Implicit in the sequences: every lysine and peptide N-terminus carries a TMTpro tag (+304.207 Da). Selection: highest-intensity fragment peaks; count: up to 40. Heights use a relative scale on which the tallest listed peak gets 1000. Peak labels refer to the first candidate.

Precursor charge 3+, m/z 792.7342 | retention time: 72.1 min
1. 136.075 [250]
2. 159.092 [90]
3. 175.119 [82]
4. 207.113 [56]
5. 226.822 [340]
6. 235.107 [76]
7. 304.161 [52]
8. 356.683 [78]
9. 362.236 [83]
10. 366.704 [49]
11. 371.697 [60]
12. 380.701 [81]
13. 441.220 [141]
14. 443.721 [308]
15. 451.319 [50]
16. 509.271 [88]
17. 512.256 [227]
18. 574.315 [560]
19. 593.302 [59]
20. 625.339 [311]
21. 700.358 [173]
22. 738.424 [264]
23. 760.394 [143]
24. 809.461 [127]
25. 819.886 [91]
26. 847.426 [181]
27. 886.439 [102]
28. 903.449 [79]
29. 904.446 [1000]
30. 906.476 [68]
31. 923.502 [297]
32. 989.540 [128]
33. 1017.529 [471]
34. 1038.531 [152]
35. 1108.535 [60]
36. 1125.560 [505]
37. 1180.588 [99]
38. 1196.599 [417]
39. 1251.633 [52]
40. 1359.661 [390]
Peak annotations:
* 904.446 = b6+
* 574.315 = b3+
* 1125.560 = y10+
* 1017.529 = b7+
* 1196.599 = y11+
* 1359.661 = y12+
* 625.339 = y5+
* 923.502 = y8+
* 738.424 = y6+
* 136.075 = Y immonium
* 512.256 = y4+
* 847.426 = b5+
* 1038.531 = y9+
* 760.394 = b4+
* 441.220 = y3+
* 989.540 = a7+
* 809.461 = y7+
* 886.439 = b6-H2O+
* 1180.588 = b8+
* 159.092 = W immonium
* 362.236 = b1+
* 175.119 = y1+
* 235.107 = int. YA
* 906.476 = y8-NH3+
* 1108.535 = y10-NH3+
* 207.113 = int. YA-CO
* 1251.633 = b9+
* 304.161 = y2+
Best candidate: GPDWSGIYASDNAILAHER
Match confidence: 99%
Not ruled out: none
Modifications: only the fixed ones
Elemental formula: C99[13C]7H159N27[15N]2O33
Calculated mass: 2375.1831 Da
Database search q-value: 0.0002
Order not shown by the fragments: P2-D3

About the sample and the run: Protein digestion was performed with trypsin. Data were collected on Orbitrap Fusion Lumos.